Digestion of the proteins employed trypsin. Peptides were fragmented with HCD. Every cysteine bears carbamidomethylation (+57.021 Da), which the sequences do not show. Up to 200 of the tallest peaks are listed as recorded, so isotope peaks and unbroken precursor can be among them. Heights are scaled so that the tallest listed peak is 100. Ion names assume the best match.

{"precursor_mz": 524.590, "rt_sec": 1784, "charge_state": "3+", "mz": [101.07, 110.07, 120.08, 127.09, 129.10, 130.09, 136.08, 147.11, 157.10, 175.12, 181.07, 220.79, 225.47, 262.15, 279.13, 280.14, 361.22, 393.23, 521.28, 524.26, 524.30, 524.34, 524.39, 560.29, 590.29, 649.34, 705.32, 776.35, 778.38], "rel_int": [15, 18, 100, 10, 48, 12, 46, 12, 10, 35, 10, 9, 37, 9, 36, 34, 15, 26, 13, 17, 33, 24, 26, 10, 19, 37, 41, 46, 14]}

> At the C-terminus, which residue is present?
Arginine [R].

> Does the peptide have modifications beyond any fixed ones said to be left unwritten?
Yes, record carbamylation on the N-terminus.

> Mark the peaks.
- y1 +R, 175.12
- y2 +S, 262.15
- y3 +V, 361.22
- y5 +ND, 590.29
- y6 +D, 705.32
- y7 +A, 776.35
- b1 +[Carbamyl]-H, 181.07
- b3 +VL, 393.23
- b4 +Q, 521.28
- b5 +Q, 649.34
- imm(Q), 101.07
- imm(H), 110.07
- imm(F), 120.08

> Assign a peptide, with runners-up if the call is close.
[Carbamyl]-HVLQQFADNDVSR (confidence 90%)

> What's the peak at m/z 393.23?
Identity of m/z 393.23: b3 - the first 3 residues (HVL), charge 1+.

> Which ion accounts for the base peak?
The ion at m/z 120.08 is imm(F), corresponding to the immonium ion of phenylalanine.